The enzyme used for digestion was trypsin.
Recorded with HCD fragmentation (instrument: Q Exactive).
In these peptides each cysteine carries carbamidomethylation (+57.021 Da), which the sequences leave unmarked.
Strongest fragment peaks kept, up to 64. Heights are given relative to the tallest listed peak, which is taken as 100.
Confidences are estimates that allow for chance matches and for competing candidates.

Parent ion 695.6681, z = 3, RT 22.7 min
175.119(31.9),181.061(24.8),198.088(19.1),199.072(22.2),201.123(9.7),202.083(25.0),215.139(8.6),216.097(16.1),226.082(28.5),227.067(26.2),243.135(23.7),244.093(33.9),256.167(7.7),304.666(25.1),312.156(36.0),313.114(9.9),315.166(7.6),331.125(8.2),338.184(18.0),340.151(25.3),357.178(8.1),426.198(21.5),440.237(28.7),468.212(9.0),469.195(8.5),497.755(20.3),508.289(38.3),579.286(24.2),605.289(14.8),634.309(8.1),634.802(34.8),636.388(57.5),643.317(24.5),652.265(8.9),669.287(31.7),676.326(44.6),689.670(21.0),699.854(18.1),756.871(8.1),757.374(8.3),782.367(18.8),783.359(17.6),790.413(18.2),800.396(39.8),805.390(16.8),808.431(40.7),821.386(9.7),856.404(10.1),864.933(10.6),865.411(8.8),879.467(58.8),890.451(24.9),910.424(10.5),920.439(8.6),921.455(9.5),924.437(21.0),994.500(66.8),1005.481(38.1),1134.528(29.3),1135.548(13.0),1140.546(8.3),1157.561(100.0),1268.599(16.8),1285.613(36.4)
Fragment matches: 175.119: y1 | 338.184: y2 | 508.289: y4 | 636.388: y5 | 808.431: y7 | 879.467: y8 | 440.237: y8++ | 994.500: y9 | 497.755: y9++ | 1157.561: y10 | 579.286: y10++ | 1285.613: y11 | 643.317: y11++ | 699.854: y12++ | 756.871: y13++ | 800.396: y14++ | 921.455: y16++ | 244.093: b2 | 357.178: b3 | 790.413: y7-H2O | 1140.546: y10-NH3 | 1268.599: y11-NH3 | 634.309: y11-H2O++ | 634.802: y11-NH3++ | 856.404: y15-NH3++ | 226.082: b2-H2O | 227.067: b2-NH3 | 340.151: b3-NH3 | 468.212: b4-H2O | 469.195: b4-NH3 | 669.287: b6-H2O | 782.367: b7-H2O | 783.359: b7-NH3 | 910.424: b8-H2O | 865.411: b16-H2O++ | 216.097: a2 | 689.670: p-H2O+++ | 202.083: int(SN) | 215.139: int(IE-CO) | 243.135: int(IE) | 313.114: int(ESN-H2O) | 315.166: int(SNL) | 331.125: int(ESN) | 757.374: y13++ isotope
Putative peptide: QDIESNLQYDAGDKGIYR
P(correct): 0.99
Mods: none
Elemental formula: C89H137N25O33
Intensity explained: 73%
Neutral mass: 2083.982 Da
Residues whose order the peaks leave open: Q1-D2, G12-D13, G15-I16